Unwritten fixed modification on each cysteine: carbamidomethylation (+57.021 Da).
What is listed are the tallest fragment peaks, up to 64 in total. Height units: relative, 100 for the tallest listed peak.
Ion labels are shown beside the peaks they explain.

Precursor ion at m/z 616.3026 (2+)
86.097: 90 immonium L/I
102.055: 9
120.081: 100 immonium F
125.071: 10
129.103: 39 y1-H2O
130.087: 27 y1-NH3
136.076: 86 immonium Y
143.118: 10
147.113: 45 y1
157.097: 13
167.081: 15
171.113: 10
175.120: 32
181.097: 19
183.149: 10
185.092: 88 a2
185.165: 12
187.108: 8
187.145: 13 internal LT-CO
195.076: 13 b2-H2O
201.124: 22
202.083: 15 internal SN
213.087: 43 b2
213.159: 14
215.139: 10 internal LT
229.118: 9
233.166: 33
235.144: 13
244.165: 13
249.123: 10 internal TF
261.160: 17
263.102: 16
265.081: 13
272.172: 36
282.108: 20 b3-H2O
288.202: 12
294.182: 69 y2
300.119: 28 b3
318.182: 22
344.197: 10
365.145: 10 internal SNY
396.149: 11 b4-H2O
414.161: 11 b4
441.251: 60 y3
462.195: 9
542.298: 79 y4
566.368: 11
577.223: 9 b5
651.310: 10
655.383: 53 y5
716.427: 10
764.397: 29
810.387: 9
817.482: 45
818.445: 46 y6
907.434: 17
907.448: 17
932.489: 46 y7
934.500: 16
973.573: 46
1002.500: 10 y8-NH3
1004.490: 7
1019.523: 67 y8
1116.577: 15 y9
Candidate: DPSNYLTFFK (prob. 99%)
Modified residues: none; Formula: C59H82N12O17; Monoisotopic mass: 1230.5921 Da; Mass error: -1.2 ppm; Share of listed intensity explained: 65%; Protein match: Tetratricopeptide repeat and J domain-containing co-chaperone DNJ1 (SMACR_08314, A0A8S8ZQ28); Position in protein: 60-69; Observed mass: 1230.591 Da; Stretches of unproven order: none

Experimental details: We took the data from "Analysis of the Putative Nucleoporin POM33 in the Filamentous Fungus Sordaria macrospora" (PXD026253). The analysed material came from Sordaria macrospora. Sample details: material: mycelium; medium: biomalt maize medium (BMM), liquid; time: 3 days growth; extract: anti-TagRFP-T pulldown, in-gel tryptic digest. Protease used: trypsin. MS instrument: Q Exactive HF. Where isotope peaks gave a fragment's charge, it was converted to its singly charged m/z.